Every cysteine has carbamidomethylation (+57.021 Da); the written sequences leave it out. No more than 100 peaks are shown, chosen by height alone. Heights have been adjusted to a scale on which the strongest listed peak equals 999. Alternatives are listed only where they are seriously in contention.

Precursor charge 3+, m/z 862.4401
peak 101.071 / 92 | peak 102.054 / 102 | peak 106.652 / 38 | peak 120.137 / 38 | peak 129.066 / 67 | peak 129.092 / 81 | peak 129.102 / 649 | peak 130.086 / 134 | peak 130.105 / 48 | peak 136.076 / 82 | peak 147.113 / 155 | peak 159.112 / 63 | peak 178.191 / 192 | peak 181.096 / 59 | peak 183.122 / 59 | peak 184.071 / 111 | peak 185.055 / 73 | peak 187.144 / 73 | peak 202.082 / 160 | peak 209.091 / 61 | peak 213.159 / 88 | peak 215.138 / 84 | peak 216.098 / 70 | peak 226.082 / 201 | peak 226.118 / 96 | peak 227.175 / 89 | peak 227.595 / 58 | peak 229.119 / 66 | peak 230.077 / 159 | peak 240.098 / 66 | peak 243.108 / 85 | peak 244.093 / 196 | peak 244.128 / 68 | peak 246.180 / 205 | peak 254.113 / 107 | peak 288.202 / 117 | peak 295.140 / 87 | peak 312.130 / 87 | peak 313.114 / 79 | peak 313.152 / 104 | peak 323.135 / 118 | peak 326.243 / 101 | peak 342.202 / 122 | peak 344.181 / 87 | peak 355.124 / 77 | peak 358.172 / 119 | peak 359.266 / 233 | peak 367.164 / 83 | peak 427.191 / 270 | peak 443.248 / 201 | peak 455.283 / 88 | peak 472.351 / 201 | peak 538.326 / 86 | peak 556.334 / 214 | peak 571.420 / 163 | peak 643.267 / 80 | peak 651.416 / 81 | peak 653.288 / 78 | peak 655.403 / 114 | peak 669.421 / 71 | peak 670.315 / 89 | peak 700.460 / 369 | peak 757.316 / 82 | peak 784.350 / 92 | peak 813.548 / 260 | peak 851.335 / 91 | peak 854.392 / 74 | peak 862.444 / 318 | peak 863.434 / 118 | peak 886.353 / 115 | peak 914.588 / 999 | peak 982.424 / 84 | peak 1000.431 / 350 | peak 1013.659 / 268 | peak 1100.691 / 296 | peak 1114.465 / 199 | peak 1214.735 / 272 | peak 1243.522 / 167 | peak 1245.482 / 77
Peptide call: NDKPSQNSENEQNSVTLEVLLVK
Estimated confidence: confident
Mods: none; Formula: C108H181N31O42; Precursor error: +0.2 ppm; Share of listed intensity explained: 74%; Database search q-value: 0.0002; Neutral mass: 2584.298 Da
Peak annotations: 101.071 imm(Q) | 102.054 imm(E) | 129.102 y1-H2O | 130.086 y1-NH3 | 130.105 y1-H2O+i | 147.113 y1 | 187.144 TL-CO internal | 202.082 a2 | 213.159 VL internal | 215.138 TL internal | 216.098 SQ internal | 226.082 EN-H2O internal | 227.175 LL internal | 229.119 EV internal | 230.077 b2 | 243.108 QN internal | 244.093 EN internal | 244.128 DK internal | 246.180 y2 | 295.140 PSQ-H2O internal | 313.152 PSQ internal | 326.243 VLL internal | 342.202 LEV internal | 344.181 TLE internal | 358.172 b3 | 359.266 y3 | 427.191 b8-H2O^2 | 443.248 VTLE internal | 455.283 LEVL internal | 472.351 y4 | 571.420 y5 | 643.267 PSQNSE internal | 653.288 b6-NH3 | 670.315 b6 | 700.460 y6 | 784.350 b7 | 813.548 y7 | 862.444 parent^3 | 914.588 y8 | 982.424 b9-H2O | 1000.431 b9 | 1013.659 y9 | 1100.691 y10 | 1114.465 b10 | 1214.735 y11 | 1243.522 b11

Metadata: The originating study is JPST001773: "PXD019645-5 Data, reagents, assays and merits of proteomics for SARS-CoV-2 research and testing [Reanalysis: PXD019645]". Proteins were cut into peptides with trypsin. The spectra were recorded on Orbitrap Fusion Lumos.